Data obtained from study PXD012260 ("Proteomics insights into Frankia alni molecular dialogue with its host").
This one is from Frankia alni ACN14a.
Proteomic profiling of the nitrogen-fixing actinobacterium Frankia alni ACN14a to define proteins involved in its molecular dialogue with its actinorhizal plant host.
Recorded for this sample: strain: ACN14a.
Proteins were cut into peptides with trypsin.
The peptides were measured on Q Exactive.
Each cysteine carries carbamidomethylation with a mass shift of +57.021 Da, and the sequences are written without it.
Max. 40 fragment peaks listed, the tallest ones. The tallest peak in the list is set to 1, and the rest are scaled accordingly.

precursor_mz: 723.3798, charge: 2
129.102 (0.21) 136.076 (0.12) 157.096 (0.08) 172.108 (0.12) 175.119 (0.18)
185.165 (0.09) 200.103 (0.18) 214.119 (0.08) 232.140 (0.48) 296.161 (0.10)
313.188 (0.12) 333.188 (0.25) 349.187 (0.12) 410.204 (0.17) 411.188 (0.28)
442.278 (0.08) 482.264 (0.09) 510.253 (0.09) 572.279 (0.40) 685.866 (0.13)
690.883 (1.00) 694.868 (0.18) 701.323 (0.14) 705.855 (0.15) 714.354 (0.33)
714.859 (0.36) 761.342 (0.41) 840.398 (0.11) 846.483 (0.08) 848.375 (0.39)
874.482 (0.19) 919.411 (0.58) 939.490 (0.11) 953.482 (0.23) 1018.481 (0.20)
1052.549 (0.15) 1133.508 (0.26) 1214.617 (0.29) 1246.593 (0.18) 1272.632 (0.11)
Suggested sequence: GVGYVLREPAGDRG
Confidence: confident, 99%
PTMs: none
Cleavages seen: 7 of 13
From protein: Transcriptional regulatory protein (FRAAL1850, Q0RPN0)
Residues: 237-250
Species: Frankia alni
Neutral mass: 1444.745 Da
Order not shown by the fragments: Y4-R7, P9-D12
Fragment matches: 129.102 is a2; 136.076 is Y immonium; 157.096 is b2; 214.119 is b3; 232.140 is y2; 572.279 is y6; 685.866 is b13²⁺; 694.868 is y13²⁺; 701.323 is y7; 714.859 is precursor-NH3²⁺; 840.398 is y8-NH3; 846.483 is a8; 874.482 is b8; 953.482 is y9-NH3; 1052.549 is y10-NH3; 1214.617 is b12; 1272.632 is y12-NH3